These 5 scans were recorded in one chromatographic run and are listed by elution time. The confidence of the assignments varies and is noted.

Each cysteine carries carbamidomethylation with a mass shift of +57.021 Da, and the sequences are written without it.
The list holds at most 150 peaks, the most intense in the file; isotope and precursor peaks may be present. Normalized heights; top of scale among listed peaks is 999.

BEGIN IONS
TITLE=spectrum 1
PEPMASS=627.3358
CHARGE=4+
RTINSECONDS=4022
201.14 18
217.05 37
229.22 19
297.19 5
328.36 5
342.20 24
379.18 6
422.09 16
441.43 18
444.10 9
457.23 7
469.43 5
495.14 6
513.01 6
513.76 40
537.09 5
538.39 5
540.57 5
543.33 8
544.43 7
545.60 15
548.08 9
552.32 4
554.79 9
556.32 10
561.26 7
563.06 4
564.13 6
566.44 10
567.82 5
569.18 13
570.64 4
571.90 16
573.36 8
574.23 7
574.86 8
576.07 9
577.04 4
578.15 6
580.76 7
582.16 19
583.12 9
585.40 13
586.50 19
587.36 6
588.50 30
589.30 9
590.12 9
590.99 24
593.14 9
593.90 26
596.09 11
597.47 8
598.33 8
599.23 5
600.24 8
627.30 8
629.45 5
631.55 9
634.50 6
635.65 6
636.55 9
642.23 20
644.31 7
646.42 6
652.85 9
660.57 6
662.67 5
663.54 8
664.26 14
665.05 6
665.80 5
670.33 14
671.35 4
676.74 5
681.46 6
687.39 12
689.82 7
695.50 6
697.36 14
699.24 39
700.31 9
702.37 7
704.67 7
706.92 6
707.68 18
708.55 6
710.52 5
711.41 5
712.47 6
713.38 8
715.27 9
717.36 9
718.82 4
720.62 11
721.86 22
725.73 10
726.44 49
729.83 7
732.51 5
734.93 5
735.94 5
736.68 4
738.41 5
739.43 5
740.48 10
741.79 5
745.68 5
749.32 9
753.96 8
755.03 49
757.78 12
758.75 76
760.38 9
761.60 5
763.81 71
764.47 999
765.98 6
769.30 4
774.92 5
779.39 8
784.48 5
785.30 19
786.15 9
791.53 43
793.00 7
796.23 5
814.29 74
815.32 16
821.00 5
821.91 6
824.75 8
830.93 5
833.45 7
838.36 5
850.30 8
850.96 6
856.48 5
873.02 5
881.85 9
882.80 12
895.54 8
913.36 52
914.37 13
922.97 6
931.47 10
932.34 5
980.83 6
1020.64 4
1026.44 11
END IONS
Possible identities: {"DPNMDVLKKVPTETGIDAKPIPQ": "45%"}
Observed mass: 2505.314 Da
Peak identities:
ion	m/z
b8	913.36
b8 M+1	914.37

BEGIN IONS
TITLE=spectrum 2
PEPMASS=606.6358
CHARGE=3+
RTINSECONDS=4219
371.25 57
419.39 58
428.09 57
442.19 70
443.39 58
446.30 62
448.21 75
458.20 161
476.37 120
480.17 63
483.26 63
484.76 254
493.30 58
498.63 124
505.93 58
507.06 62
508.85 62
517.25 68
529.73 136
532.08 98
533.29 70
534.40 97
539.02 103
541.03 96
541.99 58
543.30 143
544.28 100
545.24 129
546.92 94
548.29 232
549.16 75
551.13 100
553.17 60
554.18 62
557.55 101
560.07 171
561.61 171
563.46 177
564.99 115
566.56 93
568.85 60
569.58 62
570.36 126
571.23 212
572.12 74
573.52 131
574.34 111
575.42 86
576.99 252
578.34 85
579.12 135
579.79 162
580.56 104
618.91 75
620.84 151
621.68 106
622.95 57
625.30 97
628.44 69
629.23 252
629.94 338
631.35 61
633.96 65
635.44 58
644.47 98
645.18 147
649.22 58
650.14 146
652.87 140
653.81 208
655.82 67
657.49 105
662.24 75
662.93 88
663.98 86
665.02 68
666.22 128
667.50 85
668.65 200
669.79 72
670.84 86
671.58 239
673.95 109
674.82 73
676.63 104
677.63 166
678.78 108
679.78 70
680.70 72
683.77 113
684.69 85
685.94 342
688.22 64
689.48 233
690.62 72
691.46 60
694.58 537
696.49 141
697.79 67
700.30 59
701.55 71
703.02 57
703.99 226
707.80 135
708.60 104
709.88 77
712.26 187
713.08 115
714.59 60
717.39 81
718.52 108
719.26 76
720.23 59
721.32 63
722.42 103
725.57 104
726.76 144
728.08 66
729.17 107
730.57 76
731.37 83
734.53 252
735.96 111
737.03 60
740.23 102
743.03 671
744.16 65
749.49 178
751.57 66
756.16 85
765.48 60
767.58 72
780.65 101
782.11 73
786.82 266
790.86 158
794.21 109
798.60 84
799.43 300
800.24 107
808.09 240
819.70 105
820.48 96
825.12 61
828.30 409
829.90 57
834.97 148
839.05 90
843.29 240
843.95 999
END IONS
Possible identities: no peptide assigned
Observed mass: 1816.886 Da

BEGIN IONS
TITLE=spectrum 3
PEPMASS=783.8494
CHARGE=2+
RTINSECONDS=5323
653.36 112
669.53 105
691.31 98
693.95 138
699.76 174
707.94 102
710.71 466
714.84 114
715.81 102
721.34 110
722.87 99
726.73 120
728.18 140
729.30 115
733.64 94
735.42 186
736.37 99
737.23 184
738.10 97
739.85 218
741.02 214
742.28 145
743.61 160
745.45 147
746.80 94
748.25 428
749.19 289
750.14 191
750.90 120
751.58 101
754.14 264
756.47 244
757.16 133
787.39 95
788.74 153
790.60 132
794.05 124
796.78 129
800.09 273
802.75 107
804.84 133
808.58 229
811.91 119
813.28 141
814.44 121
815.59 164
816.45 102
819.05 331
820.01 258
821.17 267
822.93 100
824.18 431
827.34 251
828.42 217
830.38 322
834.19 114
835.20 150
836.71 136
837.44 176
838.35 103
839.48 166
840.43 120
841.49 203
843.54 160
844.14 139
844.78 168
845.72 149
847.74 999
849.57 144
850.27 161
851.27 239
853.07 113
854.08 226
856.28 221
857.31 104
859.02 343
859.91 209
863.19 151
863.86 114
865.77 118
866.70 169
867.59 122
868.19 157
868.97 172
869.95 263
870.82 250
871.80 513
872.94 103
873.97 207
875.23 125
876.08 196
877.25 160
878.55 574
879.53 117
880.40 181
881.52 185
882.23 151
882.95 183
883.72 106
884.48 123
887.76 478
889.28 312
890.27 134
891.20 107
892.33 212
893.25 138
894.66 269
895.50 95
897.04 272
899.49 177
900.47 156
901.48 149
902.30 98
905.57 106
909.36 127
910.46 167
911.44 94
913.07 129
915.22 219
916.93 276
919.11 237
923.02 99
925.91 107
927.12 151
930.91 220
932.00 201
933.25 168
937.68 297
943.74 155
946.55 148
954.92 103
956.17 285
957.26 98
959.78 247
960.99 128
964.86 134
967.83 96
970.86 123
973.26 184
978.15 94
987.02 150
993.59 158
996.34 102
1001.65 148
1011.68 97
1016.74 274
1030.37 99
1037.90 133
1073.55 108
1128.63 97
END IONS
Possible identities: none found
Observed mass: 1565.684 Da

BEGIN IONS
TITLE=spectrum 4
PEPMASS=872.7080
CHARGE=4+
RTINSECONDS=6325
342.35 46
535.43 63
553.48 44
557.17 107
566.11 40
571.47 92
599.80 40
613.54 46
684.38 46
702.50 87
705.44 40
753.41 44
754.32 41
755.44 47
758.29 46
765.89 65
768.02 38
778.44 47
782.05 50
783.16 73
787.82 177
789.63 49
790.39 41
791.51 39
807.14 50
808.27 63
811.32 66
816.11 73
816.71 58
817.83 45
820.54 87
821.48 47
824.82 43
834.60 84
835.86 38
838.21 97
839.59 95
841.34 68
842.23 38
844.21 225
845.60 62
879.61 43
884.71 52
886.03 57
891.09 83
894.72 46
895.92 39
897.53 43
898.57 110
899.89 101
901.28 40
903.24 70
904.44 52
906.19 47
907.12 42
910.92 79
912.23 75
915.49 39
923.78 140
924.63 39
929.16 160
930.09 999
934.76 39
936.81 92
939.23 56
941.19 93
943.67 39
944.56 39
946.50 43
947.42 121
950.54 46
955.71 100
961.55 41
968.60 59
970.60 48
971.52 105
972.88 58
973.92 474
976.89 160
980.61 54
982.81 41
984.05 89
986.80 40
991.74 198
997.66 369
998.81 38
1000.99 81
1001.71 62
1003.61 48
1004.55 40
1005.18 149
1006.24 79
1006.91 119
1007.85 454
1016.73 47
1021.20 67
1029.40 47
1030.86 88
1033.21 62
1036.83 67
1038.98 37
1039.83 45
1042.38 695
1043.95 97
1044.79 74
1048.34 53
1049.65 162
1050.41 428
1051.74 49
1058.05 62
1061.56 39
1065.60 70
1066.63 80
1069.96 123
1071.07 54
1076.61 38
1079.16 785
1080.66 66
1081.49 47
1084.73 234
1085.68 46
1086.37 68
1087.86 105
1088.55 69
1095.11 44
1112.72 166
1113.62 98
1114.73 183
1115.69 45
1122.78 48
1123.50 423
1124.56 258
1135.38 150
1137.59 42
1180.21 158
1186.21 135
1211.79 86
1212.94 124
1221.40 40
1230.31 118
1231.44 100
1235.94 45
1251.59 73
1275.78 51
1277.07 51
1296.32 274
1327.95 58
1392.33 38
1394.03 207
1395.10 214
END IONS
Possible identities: {"DLLKTMPVMTIYTASRTLQGAEVRKGFDAGFA": "85%"}
Modified residues: none
Error: +0.7 ppm
Cleavages seen: 10 of 31
Protein: Lanosterol 14-alpha demethylase erg11 (erg11, Q09736)
Observed mass: 3486.803 Da
Residues whose order the peaks leave open: D1-L3, K4-T5, P7-V8, T10-I11, Y12-A14, S15-V23, R24-D28, A29-G30, F31-A32
Peak identities:
ion	m/z
b3	342.35
b5	571.47
b6	702.50
y23 3+	820.54
b8	898.57
y18 2+	955.71
y9	968.60
b28 3+	1042.38
y10-H2O or y29 3+	1049.65
b30 3+	1084.73
y21 2+	1123.50
y23 2+	1230.31
y26 2+ or b25-H2O 2+	1394.03

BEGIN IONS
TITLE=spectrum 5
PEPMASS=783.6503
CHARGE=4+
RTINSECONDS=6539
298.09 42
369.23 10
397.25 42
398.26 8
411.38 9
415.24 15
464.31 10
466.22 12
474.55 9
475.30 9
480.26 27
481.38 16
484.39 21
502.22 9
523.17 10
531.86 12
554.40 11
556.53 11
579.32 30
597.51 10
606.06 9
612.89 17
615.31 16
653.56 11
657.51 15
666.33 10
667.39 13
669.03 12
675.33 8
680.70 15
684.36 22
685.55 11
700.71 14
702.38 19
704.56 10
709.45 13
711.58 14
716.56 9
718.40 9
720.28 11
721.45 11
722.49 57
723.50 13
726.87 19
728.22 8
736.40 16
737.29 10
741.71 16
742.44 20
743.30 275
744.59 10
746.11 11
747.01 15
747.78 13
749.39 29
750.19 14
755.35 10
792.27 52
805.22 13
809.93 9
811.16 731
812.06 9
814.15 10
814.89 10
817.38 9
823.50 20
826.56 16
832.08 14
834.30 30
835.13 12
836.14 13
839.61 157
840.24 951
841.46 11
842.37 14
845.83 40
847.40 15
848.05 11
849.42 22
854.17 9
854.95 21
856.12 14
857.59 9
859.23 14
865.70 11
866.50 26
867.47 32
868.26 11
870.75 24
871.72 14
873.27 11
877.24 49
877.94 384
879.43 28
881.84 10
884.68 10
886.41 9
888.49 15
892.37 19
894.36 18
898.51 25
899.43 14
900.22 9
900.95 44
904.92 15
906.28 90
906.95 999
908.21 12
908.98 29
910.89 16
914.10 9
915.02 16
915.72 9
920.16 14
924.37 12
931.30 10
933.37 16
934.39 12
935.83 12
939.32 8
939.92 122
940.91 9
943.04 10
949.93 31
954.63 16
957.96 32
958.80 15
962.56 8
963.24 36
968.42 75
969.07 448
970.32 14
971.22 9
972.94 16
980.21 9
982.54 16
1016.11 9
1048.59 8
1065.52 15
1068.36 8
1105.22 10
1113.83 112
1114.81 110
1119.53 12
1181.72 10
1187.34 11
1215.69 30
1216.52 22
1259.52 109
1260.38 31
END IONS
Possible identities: {"DISVSISGFPTIMFFKANDKVNPVRYEG": "98%"}
Modified residues: none
Error: -2.4 ppm
Cleavages seen: 8 of 27
Protein: Putative protein disulfide-isomerase C1F5.02 (SPAC1F5.02, Q10057)
Observed mass: 3130.572 Da
Residues whose order the peaks leave open: D1-S3, G8-F9, P10-I12, M13-V21, N22-G28
Peak identities:
ion	m/z
b3-H2O	298.09
b4-H2O	397.25
b4-H2O M+1	398.26
b5-H2O	484.39
b7-H2O	684.36
b7-H2O M+1	685.55
y21 3+	811.16
y7	834.30
y7 M+1	835.13
y22 3+	840.24
y23 3+	877.94
b9	906.28
y24 3+	906.95
y25 3+	939.92
y16 2+	957.96
y19 2+	1113.83
y21 2+	1215.69
y22 2+	1259.52

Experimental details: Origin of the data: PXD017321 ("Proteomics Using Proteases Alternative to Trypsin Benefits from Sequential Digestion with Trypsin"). Taxon: Schizosaccharomyces pombe OY26. Cells lysed in RIPA with protease inhibitors, short in-gel run on 4-12% Bis-Tris gel, reduction/alkylation, in-gel digestion (AspN or GluC, 16 h), C18 StageTip desalting; nanoLC C18 110 min gradient, Orbitrap Elite, top-20 CID in ion trap. Sample details: strain: oy26; material: whole cell lysate; extract: in-gel digest with AspN. The peptides result from digestion with Asp-N. How were the spectra acquired? On LTQ Orbitrap Elite, using CID. MS2 resolution: low (0.5 m/z tolerance).